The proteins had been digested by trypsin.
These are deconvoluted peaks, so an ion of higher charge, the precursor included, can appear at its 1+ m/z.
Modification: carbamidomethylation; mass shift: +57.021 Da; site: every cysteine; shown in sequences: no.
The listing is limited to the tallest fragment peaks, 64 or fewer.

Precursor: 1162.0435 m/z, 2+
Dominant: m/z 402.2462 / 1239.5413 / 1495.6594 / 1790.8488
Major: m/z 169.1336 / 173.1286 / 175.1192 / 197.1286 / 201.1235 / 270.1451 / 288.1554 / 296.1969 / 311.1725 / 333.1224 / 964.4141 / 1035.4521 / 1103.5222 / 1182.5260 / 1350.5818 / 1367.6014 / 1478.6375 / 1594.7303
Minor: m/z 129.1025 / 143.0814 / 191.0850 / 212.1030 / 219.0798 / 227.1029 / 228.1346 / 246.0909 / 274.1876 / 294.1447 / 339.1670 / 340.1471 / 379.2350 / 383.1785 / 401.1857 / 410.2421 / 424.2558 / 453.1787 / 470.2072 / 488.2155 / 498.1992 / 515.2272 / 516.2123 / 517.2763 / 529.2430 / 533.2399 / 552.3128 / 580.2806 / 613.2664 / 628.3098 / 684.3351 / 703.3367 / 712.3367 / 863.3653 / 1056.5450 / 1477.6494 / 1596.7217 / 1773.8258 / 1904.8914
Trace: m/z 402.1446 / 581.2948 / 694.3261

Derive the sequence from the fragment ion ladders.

Taking the precursor at m/z 1162.0435 with its charge of 2+, we get a neutral mass of 2322.072 Da.

y fragments, read from the C-terminus, starting with one water and one proton (19.018):
y1 175.1192: +156.1014 = R
y2 274.1876: +99.0684 = V
y ion 402.2462: +128.0586 = tentatively Q, or A + G, order unknown
y ion 517.2763: +115.0301 = D
y ion 703.3367: +186.0604 = tentatively W, or A + D, or E + G, order unknown
y ion 863.3653: +160.0286 = C(+57.02)
y ion 964.4141: +101.0488 = T
y ion 1035.4521: +71.0380 = A
y ion 1182.5260: +147.0739 = F
y ion 1239.5413: +57.0153 = G
y ion 1367.6014: +128.0601 = Q
y ion 1495.6594: +128.0580 = Q
y ion 1594.7303: +99.0709 = V
y ion 1790.8488: +196.1185 = tentatively P + V, order unknown
y ion 1904.8914: +114.0426 = N
Between the last y ion and the whole peptide (MH+): 418.19 = a gap (residues unknown)

The b-ion series, read from the N-terminus, with a start of 1.007 (one proton):
b2 201.1235: +200.1162 = tentatively L/I + S, or T + V, order unknown
b3 288.1554: +87.0319 = S
b5 533.2399: +245.0845 = tentatively M + N, order unknown

Between the cleavages of b 288.1554 and y 1904.8914, by the precursor mass: 131.04 = M

Putting the steps together: <gap 200.1162>SMN<gap 196.1185>VQQGFATC<gap 186.0604>D<gap 128.0586>VR. This is not a full sequence.

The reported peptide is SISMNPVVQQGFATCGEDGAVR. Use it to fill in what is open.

200.1162 = SI (calculated 200.116)
196.1185 = PV (calculated 196.121)
186.0604 = GE (calculated 186.064)
128.0586 = GA (calculated 128.059)
The whole peptide comes to 2322.073 Da, against 2322.072 measured.

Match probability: 99%
Marked peaks:
169.1336,internal PV-CO
173.1286,a_2+
175.1192,y_1+
191.0850,internal SM-CO
197.1286,internal PV
201.1235,b_2+
212.1030,internal NP
219.0798,internal SM
228.1346,internal VQ
246.0909,internal MN
270.1451,b_3-H2O+
274.1876,y_2+
288.1554,b_3+
296.1969,internal PVV
311.1725,internal NPV
333.1224,internal SMN
401.1857,b_4-H2O+
402.2462,y_4+
410.2421,internal NPVV
424.2558,internal PVVQ
515.2272,b_5-H2O+
516.2123,b_5-NH3+
517.2763,y_5+
533.2399,b_5+
552.3128,internal PVVQQ
613.2664,b_6-NH3+
628.3098,y_6-H2O+
703.3367,y_7+
712.3367,b_7-NH3+
863.3653,y_8+
964.4141,y_9+
1035.4521,y_10+
1182.5260,y_11+
1239.5413,y_12+
1350.5818,y_13-NH3+
1367.6014,y_13+
1477.6494,y_14-H2O+
1478.6375,y_14-NH3+
1495.6594,y_14+
1594.7303,y_15+
1773.8258,y_17-NH3+
1790.8488,y_17+
1904.8914,y_18+